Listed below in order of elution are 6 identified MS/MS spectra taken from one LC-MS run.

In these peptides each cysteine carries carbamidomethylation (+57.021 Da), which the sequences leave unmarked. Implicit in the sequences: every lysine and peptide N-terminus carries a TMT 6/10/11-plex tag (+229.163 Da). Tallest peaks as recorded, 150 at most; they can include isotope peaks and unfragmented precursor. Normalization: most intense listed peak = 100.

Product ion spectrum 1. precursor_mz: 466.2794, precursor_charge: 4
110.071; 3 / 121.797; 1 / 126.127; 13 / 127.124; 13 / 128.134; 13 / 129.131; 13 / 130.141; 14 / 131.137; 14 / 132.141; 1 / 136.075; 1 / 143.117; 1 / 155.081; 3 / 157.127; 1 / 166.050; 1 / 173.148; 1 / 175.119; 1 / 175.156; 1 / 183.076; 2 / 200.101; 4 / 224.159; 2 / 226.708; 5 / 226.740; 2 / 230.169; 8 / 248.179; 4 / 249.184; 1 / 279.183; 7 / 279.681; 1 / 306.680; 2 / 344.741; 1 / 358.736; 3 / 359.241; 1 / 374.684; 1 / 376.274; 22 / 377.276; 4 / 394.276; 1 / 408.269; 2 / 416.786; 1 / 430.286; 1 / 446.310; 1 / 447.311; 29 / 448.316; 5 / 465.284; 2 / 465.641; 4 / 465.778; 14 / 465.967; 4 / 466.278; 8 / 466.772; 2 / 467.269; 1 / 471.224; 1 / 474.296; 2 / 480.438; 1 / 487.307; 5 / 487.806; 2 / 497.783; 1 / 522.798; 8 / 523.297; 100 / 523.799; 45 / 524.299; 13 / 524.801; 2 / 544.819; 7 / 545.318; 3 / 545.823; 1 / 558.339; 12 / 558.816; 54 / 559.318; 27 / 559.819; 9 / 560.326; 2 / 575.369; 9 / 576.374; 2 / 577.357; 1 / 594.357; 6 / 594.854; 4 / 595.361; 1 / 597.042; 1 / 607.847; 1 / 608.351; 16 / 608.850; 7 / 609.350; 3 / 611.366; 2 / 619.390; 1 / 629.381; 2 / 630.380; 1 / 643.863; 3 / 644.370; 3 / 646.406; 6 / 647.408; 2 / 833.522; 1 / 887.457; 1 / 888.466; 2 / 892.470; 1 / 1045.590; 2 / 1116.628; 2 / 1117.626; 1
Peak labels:
- 376.274: y1
- 447.311: y2
- 224.159: y2^2+
- 575.369: y3
- 646.406: y4
- 358.736: b2^2+
- 408.269: b3^2+
- 1045.590: b5
- 523.297: b5^2+
- 1116.628: b6
- 558.816: b6^2+
- 608.351: b7^2+
- 643.863: b8^2+
- 430.286: y2-NH3
- 558.339: y3-NH3
- 629.381: y4-NH3
- 200.101: internal AQ
- 230.169: intact tag
- 126.127: reporter
- 127.124: reporter
- 128.134: reporter
- 129.131: reporter
- 130.141: reporter
- 131.137: reporter
- 132.141: reporter M+1
- 359.241: b2^2+ M+1
- 377.276: y1 M+1
- 448.316: y2 M+1
- 523.799: b5^2+ M+1
- 524.299: b5^2+ M+2
- 524.801: b5^2+ M+3
- 559.318: b6^2+ M+1
- 559.819: b6^2+ M+2
- 560.326: b6^2+ M+3
- 576.374: y3 M+1
- 608.850: b7^2+ M+1
- 609.350: b7^2+ M+2
- 630.380: y4-NH3 M+1
- 644.370: b8^2+ M+1
- 647.408: y4 M+1
- 1117.626: b6 M+1
Candidate sequences:
1. KEVDDAVAQAK picked at isotope +1 (confidence 0.99)
Observed mass: 1861.088 Da (M+1 peak)

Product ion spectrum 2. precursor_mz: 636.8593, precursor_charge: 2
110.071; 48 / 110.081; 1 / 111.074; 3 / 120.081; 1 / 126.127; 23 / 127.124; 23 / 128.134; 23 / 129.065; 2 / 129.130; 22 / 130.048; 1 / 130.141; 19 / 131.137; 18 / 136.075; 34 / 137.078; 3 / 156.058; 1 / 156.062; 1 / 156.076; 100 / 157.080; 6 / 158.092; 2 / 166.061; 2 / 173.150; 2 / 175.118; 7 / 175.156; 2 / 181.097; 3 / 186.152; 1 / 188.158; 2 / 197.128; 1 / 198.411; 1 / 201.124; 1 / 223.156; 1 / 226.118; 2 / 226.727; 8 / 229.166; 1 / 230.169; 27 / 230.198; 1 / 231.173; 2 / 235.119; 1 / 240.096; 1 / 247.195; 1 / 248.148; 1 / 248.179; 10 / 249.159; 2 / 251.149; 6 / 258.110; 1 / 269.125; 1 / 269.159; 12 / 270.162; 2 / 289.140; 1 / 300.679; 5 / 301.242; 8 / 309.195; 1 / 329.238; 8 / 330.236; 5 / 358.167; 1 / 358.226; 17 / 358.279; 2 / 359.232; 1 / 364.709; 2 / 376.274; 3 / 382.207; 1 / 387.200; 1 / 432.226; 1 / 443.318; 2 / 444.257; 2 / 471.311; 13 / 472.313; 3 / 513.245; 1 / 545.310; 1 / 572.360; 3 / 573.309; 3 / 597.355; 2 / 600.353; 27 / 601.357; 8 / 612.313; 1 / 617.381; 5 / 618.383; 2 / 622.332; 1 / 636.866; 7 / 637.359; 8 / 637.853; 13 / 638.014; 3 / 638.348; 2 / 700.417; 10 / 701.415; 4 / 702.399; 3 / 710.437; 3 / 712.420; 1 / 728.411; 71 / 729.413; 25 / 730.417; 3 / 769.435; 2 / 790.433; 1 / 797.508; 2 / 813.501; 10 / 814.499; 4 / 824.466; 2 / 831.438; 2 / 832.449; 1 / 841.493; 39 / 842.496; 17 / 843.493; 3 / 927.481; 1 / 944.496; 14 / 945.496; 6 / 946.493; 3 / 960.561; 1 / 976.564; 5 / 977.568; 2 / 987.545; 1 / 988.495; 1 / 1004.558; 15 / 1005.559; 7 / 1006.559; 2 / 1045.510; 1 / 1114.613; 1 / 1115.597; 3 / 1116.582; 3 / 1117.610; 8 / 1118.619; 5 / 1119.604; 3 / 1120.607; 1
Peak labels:
- 156.076: y1
- 269.159: y2
- 432.226: y3
- 545.310: y4
- 358.226: b1
- 471.311: b2
- 600.353: b3
- 728.411: b4
- 841.493: b5
- 1004.558: b6
- 251.149: y2-H2O
- 824.466: b5-NH3
- 330.236: a1
- 443.318: a2
- 572.360: a3
- 700.417: a4
- 813.501: a5
- 976.564: a6
- 636.866: parent^2+
- 240.096: internal EQ-H2O
- 258.110: internal EQ
- 110.071: H immonium
- 136.075: Y immonium
- 230.169: intact tag
- 126.127: reporter
- 127.124: reporter
- 128.134: reporter
- 129.130: reporter
- 130.141: reporter
- 131.137: reporter
- 111.074: H immonium M+1
- 137.078: Y immonium M+1
- 157.080: y1 M+1
- 231.173: intact tag M+1
- 270.162: y2 M+1
- 359.232: b1 M+1
- 472.313: b2 M+1
- 601.357: b3 M+1
- 637.359: parent^2+ M+1
- 701.415: a4 M+1
- 729.413: b4 M+1
- 730.417: b4 M+2
- 814.499: a5 M+1
- 842.496: b5 M+1
- 843.493: b5 M+2
- 977.568: a6 M+1
- 1005.559: b6 M+1
- 1006.559: b6 M+2
Candidate sequences:
1. QIEQIYLH (confidence 0.99)
Mass error: -2.8 ppm | Observed mass: 1271.704 Da

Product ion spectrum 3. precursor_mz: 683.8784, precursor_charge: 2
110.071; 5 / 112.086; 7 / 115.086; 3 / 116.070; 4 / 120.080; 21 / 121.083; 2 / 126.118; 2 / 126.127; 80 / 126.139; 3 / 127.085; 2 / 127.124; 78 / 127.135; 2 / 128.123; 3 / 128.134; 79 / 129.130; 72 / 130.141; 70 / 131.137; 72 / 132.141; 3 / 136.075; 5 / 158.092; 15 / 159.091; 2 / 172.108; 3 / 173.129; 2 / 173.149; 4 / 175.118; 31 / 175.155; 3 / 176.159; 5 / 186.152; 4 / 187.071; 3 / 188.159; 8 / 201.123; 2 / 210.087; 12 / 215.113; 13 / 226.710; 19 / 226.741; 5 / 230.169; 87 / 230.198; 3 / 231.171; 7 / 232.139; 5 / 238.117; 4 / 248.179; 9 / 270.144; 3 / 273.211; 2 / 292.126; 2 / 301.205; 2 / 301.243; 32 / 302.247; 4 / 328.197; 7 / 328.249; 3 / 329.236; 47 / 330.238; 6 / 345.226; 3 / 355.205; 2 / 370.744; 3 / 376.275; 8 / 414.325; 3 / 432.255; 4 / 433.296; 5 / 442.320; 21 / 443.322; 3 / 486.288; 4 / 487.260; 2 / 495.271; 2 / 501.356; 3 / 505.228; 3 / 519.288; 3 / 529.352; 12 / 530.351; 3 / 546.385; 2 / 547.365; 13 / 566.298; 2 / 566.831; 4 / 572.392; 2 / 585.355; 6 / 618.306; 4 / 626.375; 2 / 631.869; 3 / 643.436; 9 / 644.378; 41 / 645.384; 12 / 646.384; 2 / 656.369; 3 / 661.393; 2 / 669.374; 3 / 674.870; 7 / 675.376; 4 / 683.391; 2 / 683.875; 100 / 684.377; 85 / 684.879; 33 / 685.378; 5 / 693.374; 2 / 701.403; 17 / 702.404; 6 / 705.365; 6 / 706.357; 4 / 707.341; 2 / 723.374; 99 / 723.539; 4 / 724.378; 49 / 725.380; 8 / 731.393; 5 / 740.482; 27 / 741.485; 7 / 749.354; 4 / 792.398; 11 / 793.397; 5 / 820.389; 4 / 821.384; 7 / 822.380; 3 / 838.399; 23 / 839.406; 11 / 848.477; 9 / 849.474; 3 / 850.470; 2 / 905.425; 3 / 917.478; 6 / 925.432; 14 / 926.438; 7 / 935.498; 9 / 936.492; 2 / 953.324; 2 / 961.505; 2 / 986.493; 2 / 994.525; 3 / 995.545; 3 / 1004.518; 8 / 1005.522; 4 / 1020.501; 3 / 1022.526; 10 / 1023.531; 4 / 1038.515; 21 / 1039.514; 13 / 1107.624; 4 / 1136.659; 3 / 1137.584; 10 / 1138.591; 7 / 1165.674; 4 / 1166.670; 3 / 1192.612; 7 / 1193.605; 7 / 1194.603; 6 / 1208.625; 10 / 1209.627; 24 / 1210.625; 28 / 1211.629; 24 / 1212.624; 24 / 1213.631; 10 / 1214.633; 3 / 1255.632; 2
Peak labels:
- 175.118: y1
- 232.139: y2
- 345.226: y3
- 432.255: y4
- 519.288: y5
- 723.374: y7
- 838.399: y8
- 925.432: y9
- 1038.515: y10
- 329.236: b1
- 442.320: b2
- 529.352: b3
- 644.378: b4
- 701.403: b5
- 935.498: b7
- 1022.526: b8
- 158.092: y1-NH3
- 215.113: y2-NH3
- 328.197: y3-NH3
- 705.365: y7-H2O
- 820.389: y8-H2O
- 1020.501: y10-H2O
- 1004.518: b8-H2O
- 301.243: a1
- 414.325: a2
- 501.356: a3
- 994.525: a8
- 674.870: parent-H2O^2+
- 683.875: parent^2+
- 173.129: internal LS-CO
- 201.123: internal LS
- 292.126: internal GFS
- 112.086: R-NH3 immonium
- 120.080: F immonium
- 230.169: intact tag
- 126.118: reporter
- 126.127: reporter
- 127.124: reporter
- 127.135: reporter
- 128.123: reporter
- 128.134: reporter
- 129.130: reporter
- 130.141: reporter
- 131.137: reporter
- 121.083: F immonium M+1
- 132.141: reporter M+1
- 231.171: intact tag M+1
- 302.247: a1 M+1
- 330.238: b1 M+1
- 443.322: b2 M+1
- 530.351: b3 M+1
- 645.384: b4 M+1
- 646.384: b4 M+2
- 675.376: parent-H2O^2+ M+1
- 684.377: parent^2+ M+1
- 684.879: parent^2+ M+2
- 685.378: parent^2+ M+3
- 702.404: b5 M+1
- 706.357: y7-H2O M+1
- 724.378: y7 M+1
- 725.380: y7 M+2
- 839.406: y8 M+1
- 926.438: y9 M+1
- 936.492: b7 M+1
- 995.545: a8 M+1
- 1005.522: b8-H2O M+1
- 1023.531: b8 M+1
- 1039.514: y10 M+1
Candidate sequences:
1. VLSN[+0.9840]GFSSLGR (confidence 0.99)
Mass error: -2.4 ppm | Observed mass: 1365.742 Da

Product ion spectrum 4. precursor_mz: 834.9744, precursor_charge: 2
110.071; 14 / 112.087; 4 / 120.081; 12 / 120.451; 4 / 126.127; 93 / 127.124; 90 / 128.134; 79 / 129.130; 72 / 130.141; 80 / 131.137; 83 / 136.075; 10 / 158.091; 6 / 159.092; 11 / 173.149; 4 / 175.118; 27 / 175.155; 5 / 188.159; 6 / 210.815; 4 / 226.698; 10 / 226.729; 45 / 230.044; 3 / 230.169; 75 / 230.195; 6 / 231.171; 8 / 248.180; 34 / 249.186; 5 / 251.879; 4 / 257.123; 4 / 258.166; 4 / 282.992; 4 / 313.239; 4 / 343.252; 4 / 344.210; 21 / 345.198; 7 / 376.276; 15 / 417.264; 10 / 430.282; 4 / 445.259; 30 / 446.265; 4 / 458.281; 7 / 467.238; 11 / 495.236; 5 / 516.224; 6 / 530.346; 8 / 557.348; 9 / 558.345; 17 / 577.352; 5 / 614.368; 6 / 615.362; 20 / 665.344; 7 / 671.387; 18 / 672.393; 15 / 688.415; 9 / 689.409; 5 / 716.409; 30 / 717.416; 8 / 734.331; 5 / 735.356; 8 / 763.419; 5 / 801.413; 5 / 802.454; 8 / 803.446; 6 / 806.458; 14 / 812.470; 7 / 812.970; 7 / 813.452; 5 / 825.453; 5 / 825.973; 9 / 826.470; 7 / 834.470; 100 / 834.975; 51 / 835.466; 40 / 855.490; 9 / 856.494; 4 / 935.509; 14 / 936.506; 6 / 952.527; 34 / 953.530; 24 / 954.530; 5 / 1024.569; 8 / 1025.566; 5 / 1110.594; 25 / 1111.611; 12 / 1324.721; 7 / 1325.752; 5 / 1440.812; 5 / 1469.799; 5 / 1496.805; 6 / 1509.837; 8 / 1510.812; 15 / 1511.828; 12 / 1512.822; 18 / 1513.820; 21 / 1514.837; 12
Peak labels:
- 175.118: y1
- 855.490: y8
- 952.527: y9
- 1110.594: y11
- 1324.721: y13
- 344.210: b1
- 445.259: b2
- 558.345: b3
- 615.362: b4
- 716.409: b5
- 813.452: b6
- 1024.569: b9
- 158.091: y1-NH3
- 935.509: y9-NH3
- 417.264: a2
- 530.346: a3
- 688.415: a5
- 825.453: parent-H2O^2+
- 825.973: parent-NH3^2+
- 834.470: parent^2+
- 495.236: internal PPGGW
- 112.087: R-NH3 immonium
- 159.092: W immonium
- 230.169: intact tag
- 126.127: reporter
- 127.124: reporter
- 128.134: reporter
- 129.130: reporter
- 130.141: reporter
- 131.137: reporter
- 231.171: intact tag M+1
- 446.265: b2 M+1
- 689.409: a5 M+1
- 717.416: b5 M+1
- 826.470: parent-NH3^2+ M+1
- 834.975: parent^2+ M+1
- 835.466: parent^2+ M+2
- 856.494: y8 M+1
- 936.506: y9-NH3 M+1
- 953.530: y9 M+1
- 954.530: y9 M+2
- 1025.566: b9 M+1
- 1111.611: y11 M+1
Candidate sequences:
1. NTIGTPPGGWVAIR picked at isotope +1 (confidence 0.99)
Observed mass: 1667.934 Da (M+1 peak)

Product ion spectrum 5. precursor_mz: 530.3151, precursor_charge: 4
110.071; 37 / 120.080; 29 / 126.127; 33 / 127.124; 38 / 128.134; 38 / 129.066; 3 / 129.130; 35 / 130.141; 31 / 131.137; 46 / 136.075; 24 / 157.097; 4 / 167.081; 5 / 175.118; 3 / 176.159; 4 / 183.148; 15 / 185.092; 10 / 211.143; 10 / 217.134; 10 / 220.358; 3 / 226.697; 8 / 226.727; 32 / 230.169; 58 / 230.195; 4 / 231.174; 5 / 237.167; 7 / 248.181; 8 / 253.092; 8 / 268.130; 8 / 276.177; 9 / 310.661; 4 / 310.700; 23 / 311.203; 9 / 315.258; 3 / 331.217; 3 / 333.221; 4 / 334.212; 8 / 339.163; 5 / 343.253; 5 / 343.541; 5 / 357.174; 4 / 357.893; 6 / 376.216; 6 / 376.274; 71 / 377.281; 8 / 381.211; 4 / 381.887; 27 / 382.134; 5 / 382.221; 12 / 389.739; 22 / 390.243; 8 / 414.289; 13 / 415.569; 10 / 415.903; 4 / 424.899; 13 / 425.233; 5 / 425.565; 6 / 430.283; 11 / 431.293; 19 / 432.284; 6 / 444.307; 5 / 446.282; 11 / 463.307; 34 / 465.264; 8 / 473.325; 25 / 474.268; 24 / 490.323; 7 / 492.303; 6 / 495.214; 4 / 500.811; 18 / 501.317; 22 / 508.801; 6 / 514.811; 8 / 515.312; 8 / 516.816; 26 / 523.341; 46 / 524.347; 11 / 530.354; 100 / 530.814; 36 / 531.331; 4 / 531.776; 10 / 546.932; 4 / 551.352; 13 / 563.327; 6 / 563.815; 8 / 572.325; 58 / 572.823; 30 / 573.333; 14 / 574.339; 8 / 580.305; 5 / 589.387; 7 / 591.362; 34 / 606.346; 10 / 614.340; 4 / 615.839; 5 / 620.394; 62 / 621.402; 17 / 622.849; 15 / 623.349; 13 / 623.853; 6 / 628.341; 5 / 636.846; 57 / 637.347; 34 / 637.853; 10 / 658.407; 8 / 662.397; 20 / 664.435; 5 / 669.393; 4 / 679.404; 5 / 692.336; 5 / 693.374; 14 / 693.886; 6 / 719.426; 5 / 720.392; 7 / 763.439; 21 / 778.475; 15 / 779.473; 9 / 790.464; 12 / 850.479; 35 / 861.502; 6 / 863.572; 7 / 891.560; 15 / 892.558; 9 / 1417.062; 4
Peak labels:
- 376.274: y1
- 523.341: y2
- 620.394: y3
- 310.700: y3^2+
- 614.340: y8^2+
- 343.253: b1
- 414.289: b2
- 551.352: b3
- 276.177: b3^2+
- 664.435: b4
- 778.475: b5
- 389.739: b5^2+
- 891.560: b6
- 446.282: b6^2+
- 514.811: b7^2+
- 343.541: b7^3+
- 572.325: b8^2+
- 381.887: b8^3+
- 636.846: b9^2+
- 424.899: b9^3+
- 563.327: b8-H2O^2+
- 563.815: b8-NH3^2+
- 315.258: a1
- 863.572: a6
- 183.148: internal LP-CO
- 211.143: internal LP
- 253.092: internal HD
- 382.134: internal HDE
- 495.214: internal LHDE
- 110.071: H immonium
- 120.080: F immonium
- 230.169: intact tag
- 126.127: reporter
- 127.124: reporter
- 128.134: reporter
- 129.130: reporter
- 130.141: reporter
- 131.137: reporter
- 231.174: intact tag M+1
- 311.203: y3^2+ M+1
- 377.281: y1 M+1
- 382.221: b8^3+ M+1
- 390.243: b5^2+ M+1
- 425.233: b9^3+ M+1
- 425.565: b9^3+ M+2
- 515.312: b7^2+ M+1
- 524.347: y2 M+1
- 572.823: b8^2+ M+1
- 573.333: b8^2+ M+2
- 621.402: y3 M+1
- 637.347: b9^2+ M+1
- 637.853: b9^2+ M+2
- 779.473: b5 M+1
- 892.558: b6 M+1
Candidate sequences:
1. IAHLNLHDELLPFK (confidence 0.99)
Mass error: -4.2 ppm | Observed mass: 2117.231 Da

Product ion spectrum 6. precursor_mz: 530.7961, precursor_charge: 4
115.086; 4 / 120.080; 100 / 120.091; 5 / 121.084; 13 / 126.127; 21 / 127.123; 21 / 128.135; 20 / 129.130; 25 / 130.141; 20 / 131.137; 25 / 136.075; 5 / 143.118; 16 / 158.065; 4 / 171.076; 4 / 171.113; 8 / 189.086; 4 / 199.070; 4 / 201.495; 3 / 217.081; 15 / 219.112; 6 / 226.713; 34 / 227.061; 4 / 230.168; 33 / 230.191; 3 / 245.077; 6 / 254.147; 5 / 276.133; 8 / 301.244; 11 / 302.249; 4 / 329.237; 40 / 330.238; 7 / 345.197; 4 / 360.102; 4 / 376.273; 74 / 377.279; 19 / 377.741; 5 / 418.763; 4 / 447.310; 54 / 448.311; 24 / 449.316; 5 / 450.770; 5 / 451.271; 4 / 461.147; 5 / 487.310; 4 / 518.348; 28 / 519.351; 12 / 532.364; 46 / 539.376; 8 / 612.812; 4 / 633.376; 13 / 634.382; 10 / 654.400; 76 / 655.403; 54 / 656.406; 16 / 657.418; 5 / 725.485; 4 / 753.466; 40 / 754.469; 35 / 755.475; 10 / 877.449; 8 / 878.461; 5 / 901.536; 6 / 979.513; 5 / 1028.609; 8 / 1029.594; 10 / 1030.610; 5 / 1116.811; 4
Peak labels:
- 376.273: y1
- 447.310: y2
- 518.348: y3
- 633.376: y4
- 877.449: y6
- 329.237: b1
- 539.376: b3
- 654.400: b4
- 753.466: b5
- 1028.609: b8
- 301.244: a1
- 143.118: internal GI-CO
- 171.113: internal GI
- 189.086: internal TD-CO
- 199.070: internal TD-H2O
- 217.081: internal TD
- 219.112: internal FA
- 227.061: internal DE-H2O
- 245.077: internal DE
- 276.133: internal FAG
- 360.102: internal DED
- 461.147: internal TDED
- 120.080: F immonium
- 230.168: intact tag
- 126.127: reporter
- 127.123: reporter
- 128.135: reporter
- 129.130: reporter
- 130.141: reporter
- 131.137: reporter
- 121.084: F immonium M+1
- 302.249: a1 M+1
- 330.238: b1 M+1
- 377.279: y1 M+1
- 448.311: y2 M+1
- 449.316: y2 M+2
- 519.351: y3 M+1
- 634.382: y4 M+1
- 655.403: b4 M+1
- 656.406: b4 M+2
- 657.418: b4 M+3
- 754.469: b5 M+1
- 755.475: b5 M+2
- 878.461: y6 M+1
Candidate sequences:
1. VPIDVFAGITDEDAAK picked at isotope +1 (confidence 0.99)
Observed mass: 2119.155 Da (M+1 peak)

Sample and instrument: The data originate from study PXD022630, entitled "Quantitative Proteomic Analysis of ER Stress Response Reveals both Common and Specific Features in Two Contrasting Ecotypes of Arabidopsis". The biological material was derived from Arabidopsis thaliana. Recorded for this sample: material: whole seedlings. The proteins underwent trypsin digestion. MS/MS on Q Exactive, fragmentation by HCD.